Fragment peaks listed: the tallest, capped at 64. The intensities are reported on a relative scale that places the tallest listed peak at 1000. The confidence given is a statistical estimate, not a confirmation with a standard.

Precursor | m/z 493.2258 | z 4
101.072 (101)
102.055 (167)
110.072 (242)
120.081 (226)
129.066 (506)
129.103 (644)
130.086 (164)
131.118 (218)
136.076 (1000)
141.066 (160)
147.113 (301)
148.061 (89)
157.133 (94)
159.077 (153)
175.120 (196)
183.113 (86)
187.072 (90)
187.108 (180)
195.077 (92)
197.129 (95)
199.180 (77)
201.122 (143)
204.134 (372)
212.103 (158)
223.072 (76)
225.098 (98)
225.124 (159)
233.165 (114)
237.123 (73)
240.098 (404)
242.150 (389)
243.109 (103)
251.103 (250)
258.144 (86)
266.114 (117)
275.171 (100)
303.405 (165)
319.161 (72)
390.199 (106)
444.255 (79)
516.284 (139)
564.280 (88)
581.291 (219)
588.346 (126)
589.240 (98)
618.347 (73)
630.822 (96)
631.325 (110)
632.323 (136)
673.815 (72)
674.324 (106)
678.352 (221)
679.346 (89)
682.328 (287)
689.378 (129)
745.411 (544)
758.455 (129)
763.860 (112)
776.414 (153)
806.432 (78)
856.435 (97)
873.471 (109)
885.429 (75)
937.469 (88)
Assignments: y1 +K = 147.113, y2 +G = 204.134, y3 +D = 319.161, y5 +YV = 581.291, y6 +P = 678.352, y7 +K = 806.432, y8 +M = 937.469, y11^2+ +VSH = 630.822, y12^2+ +C = 682.328, y13^2+ +Y = 763.860, y1-H2O = 129.103, y1-NH3 = 130.086, y2-NH3 = 187.108, y12-NH3^2+ = 673.815, b2-H2O = 240.098, a1 = 102.055, Q immonium = 101.072, H immonium = 110.072, Y immonium = 136.076, y11^2+ 13C = 631.325
Proposed peptide: EQADYCVSHMKPYVDGK
Conf.: 99%
PTMs: none
Formula: C85H128N22O28S2
Error: +1.6 ppm
Cleavages seen: 10 of 16
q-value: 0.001
Protein match: Spectrin alpha chain, non-erythrocytic 1 (SPTAN1, Q13813)
Location: 2436-2452

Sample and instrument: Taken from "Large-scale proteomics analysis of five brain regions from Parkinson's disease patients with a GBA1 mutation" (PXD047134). The biological source of the sample is Homo sapiens. The protease used was trypsin. Mass spectrometer Q Exactive HF, fragmentation HCD.